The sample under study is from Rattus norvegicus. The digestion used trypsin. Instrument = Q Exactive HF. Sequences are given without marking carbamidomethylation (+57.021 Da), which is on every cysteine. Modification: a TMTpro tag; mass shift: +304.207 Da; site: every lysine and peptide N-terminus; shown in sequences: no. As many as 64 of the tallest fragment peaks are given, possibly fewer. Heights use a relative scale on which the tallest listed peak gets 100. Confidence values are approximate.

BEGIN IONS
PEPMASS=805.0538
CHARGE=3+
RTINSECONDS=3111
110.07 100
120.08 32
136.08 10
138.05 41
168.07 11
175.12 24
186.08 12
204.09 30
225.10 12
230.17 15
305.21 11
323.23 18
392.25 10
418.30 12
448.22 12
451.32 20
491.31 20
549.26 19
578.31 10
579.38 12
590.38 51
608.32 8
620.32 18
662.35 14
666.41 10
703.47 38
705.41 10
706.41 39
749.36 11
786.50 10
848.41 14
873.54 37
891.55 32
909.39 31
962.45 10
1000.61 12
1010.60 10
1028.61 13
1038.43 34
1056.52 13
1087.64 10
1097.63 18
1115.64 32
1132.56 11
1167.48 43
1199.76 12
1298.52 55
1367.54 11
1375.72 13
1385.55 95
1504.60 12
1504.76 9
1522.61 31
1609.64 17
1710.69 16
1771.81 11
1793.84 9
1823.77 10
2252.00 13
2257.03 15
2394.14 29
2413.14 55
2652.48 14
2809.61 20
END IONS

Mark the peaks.
175.12: y1 +R, 620.32: y5, 749.36: y6 +E, 909.39: y7 +C, 1038.43: y8 +E, 1167.48: y9 +E, 1298.52: y10 +M, 1385.55: y11 +S, 1522.61: y12 +H, 1609.64: y13 +S, 1710.69: y14 +T, 1823.77: y15 +L, 392.25: b1 +S, 491.31: b2 +V, 590.38: b3 +V, 703.47: b4 +L, 891.55: b6 +TS, 1028.61: b7 +H, 1115.64: b8 +S, 1375.72: b10 +ME, 1504.76: b11 +E, 1793.84: b13 +CE, 1367.54: y11-H2O, 1504.60: y12-H2O, 786.50: b5-H2O, 873.54: b6-H2O, 1010.60: b7-H2O, 1097.63: b8-H2O, 1000.61: a7, 1087.64: a8, 2413.14: prec, 225.10: internal SH, 110.07: Imm-H, 305.21: cleaved tag

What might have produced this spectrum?
SVVLTSHSMEECEALCTR
Estimated probability: 99%

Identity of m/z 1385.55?
Ion y11 is the peak at m/z 1385.55: the last 11 residues (SMEECEALCTR), charge 1+.

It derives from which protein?
ATP-binding cassette sub-family A member 7 (Abca7, Q7TNJ2), residues 2002 to 2019; the same sequence is also encoded elsewhere (other genes: 1).

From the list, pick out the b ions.
b1, b2, b3, b4, b6, b7, b8, b10, b11 and b13.

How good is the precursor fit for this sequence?
Calc. m/z 805.0542, error -0.5 ppm.